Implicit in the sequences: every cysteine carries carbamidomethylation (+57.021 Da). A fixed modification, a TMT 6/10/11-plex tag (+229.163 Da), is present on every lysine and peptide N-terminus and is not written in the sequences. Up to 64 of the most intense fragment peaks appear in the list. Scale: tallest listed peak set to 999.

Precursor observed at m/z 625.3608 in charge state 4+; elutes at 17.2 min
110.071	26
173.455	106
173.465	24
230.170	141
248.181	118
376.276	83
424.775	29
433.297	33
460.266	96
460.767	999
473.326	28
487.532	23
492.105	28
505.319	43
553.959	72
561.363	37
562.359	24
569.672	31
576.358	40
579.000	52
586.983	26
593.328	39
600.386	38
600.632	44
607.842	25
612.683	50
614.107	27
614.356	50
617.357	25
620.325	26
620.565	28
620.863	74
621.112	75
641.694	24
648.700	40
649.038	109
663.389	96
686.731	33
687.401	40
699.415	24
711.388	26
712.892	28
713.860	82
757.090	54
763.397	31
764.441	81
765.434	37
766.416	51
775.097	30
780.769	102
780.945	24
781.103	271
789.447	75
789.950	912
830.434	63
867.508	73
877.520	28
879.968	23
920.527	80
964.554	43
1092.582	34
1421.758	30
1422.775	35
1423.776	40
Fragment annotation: y1+ +K 376.276 | y2+ +E 505.319 | y3+ +A 576.358 | y4+ +S 663.389 | y5+ +T 764.441 | y6+ +L 877.520 | y7+ +S 964.554 | y10++ +PCK 789.950 | b4+ 920.527 | b4++ 460.767 | b9+++ 579.000 | b10+++ +T 612.683 | b11+++ +S 641.694 | y10-H2O++ 780.945 | tag ion 230.170
Best match: MKSDPCKSLTSAEK (0.99)
PTMs: only the fixed ones | Chemical formula: C96[13C]16H192N22[15N]4O32S2

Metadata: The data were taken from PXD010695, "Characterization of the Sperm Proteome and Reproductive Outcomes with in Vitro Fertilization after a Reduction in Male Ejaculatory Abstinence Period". Material from Homo sapiens was analysed. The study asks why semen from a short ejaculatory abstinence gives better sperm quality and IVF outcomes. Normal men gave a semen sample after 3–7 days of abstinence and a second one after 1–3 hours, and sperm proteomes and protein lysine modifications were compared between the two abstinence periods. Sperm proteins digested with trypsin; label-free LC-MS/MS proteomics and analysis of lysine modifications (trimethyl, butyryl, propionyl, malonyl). Sample conditions: material: sperm from semen; clinical group: normal. Proteolysis: trypsin. The measurements used Orbitrap Fusion as the mass spectrometer and HCD for fragmentation.